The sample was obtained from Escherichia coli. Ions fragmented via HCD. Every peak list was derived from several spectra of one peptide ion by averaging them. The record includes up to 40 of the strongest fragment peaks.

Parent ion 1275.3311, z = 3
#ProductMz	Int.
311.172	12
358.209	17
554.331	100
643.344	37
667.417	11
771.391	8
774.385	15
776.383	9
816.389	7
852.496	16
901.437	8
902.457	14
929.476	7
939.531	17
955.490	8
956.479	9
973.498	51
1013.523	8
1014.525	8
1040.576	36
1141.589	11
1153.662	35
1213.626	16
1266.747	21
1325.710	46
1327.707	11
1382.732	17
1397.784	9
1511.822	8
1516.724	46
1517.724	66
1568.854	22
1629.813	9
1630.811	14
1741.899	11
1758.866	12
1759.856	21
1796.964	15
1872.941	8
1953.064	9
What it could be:
  [Acetyl]-SKTIATEN[Deamidated]AP[Oxidation]AAIGPYVQGVDLGNMIITSGQIPVNPK: 45%
  [Acetyl]-SKTIATEN[Deamidated]APAAIGP[Oxidation]YVQGVDLGNMIITSGQIPVNPK: 20%
  [Acetyl]-SKTIATENAPAAIGPYVQGVDLGN[Deamidated]M[Oxidation]IITSGQIPVNPK: 15%
  [Acetyl]-SKTIATEN[Deamidated]APAAIGPYVQGVDLGNM[Oxidation]IITSGQIPVNPK: 10%
Protein match: 2-iminobutanoate/2-iminopropanoate deaminase (ridA, P0AF93)
Organism: Escherichia coli
Identified fragments for the leading candidate:
mz,ion
554.331,y(5)
1040.576,y(10)
1153.662,y(11)
1568.854,y(15)
1266.747,y(12)
358.209,y(3)
939.531,y(9)
852.496,y(8)
1796.964,y(17)
311.172,int PVN
667.417,y(6)
1397.784,y(13)
1953.064,y(19)
956.479,b(19)-NH3++
1014.525,b(20)++
1511.822,y(14)